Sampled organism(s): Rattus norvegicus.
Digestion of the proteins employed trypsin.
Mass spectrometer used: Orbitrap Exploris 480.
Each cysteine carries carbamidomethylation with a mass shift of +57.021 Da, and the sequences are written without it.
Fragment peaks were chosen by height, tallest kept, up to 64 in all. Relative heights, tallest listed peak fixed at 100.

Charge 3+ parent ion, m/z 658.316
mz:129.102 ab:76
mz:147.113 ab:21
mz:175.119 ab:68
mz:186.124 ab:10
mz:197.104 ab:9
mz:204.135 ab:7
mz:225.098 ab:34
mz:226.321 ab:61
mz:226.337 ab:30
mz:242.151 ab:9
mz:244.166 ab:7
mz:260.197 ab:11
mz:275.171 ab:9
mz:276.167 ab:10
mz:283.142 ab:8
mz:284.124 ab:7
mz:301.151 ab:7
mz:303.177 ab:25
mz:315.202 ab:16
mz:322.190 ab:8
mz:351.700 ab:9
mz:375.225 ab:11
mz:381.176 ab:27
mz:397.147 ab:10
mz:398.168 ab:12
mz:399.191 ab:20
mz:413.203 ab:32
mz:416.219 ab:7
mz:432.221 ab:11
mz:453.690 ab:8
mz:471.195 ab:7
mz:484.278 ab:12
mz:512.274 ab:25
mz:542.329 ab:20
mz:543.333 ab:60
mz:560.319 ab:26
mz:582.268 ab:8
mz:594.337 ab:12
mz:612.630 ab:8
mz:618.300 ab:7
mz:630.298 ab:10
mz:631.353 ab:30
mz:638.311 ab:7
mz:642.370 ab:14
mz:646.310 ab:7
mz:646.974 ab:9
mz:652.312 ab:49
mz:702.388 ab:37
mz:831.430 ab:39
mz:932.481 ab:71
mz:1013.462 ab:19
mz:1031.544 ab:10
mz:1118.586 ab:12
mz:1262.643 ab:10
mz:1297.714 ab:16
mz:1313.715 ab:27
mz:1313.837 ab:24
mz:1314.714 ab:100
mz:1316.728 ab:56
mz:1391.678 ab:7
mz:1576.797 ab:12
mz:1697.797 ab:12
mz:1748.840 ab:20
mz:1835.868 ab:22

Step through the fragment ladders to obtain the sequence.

A neutral mass of 1971.926 Da follows from the precursor at m/z 658.316 with charge 3+.

y series, C-terminal residue first, counted from water plus a proton (19.018):
y1 175.119: +156.101 = R
y2 303.177: +128.058 = Q
y3 432.221: +129.044 = E
y4 560.319: +128.098 = K
y5 631.353: +71.034 = A
y6 702.388: +71.035 = A
y7 831.430: +129.042 = E
y8 932.481: +101.051 = T
y9 1031.544: +99.063 = V
y10 1118.586: +87.042 = S
y12 1262.643: +144.057 = a gap that fits G + S (order open)
y13 1391.678: +129.035 = E
y15 1576.797: +185.119 = a gap that fits G + K (order open)
y17 1748.840: +172.043 = a gap that fits D + G (order open)
y18 1835.868: +87.028 = S
Gap between the last y ion and the whole peptide (MH+): 137.07 = H

Starting from a proton (1.007), the b series reads from the N-terminus:
b2 225.098: +224.091 = a gap that fits H + S (order open)
b4 397.147: +172.049 = a gap that fits D + G (order open)
b6 582.268: +185.121 = a gap that fits G + K (order open)

What the steps support is HS{172.049}{185.121}E{144.057}SVTEAAKEQR; they leave the rest open.

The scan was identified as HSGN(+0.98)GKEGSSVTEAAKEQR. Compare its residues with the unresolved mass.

Gap 172.049 -> GN(+0.98) (172.048)
Gap 185.121 -> GK (185.116)
Gap 144.057 -> GS (144.053)
The whole peptide comes to 1971.925 Da, against 1971.926 measured.

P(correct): 98%
Identified fragments:
ion	m/z
y1	175.119
y2	303.177
y3	432.221
y4	560.319
y5	631.353
y6	702.388
y6^2+	351.700
y7	831.430
y7^2+	416.219
y8	932.481
y9	1031.544
y10	1118.586
y12	1262.643
y13	1391.678
y15	1576.797
y17	1748.840
y18	1835.868
y18^3+	612.630
b2	225.098
b4	397.147
b6	582.268
a2	197.104
p-18^3+	652.312
int. N(+0.98)GK	301.151